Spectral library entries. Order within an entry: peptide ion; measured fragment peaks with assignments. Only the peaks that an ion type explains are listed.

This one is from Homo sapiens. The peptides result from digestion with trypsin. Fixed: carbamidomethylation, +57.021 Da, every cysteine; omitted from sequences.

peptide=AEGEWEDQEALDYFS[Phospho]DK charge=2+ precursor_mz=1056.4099
316.1286,134 (int. EW)
359.1585,98 (a4)
387.1462,207 (b4)
429.1416,376 (y3)
478.2260,219 (y4-H3PO4)
573.2300,222 (b5)
576.2060,295 (y4)
641.2914,233 (y5-H3PO4)
702.2714,523 (b6)
739.2746,130 (y5)
817.3049,109 (b7)
836.2772,99 (y6-H2O)
854.3027,999 (y6)
863.3429,181 (y13^2)
940.4366,129 (y8-H3PO4)
945.3568,219 (b8)
947.3509,131 (y15-H2O^2)
967.3856,355 (y7)
1007.4221,661 (precursor-H3PO4^2)
1038.4149,447 (y8)
1047.4067,555 (precursor-H2O^2)
1074.4028,458 (b9)
1145.4390,690 (b10)
1240.5198,109 (b11-H2O)
1258.5270,162 (b11)
1373.5763,127 (b12)
1539.5830,130 (y12)
Confidence: near certain, 98%

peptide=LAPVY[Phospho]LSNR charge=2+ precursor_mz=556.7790
376.1904,27 (y3)
440.1551,54 (int. PVY[Phospho])
455.7089,37 (y7-H2O^2)
456.2043,11 (y7-NH3^2)
464.7169,999 (y7^2)
489.2756,37 (y4)
553.2418,13 (int. PVY[Phospho]L)
732.3096,222 (y5)
806.3786,25 (b7-H2O)
814.3466,13 (y6-NH3)
815.3528,13 (y6-NH3 iso1)
831.3796,147 (y6)
911.3903,13 (y7-NH3)
928.4285,180 (y7)
Confidence: near certain, 99%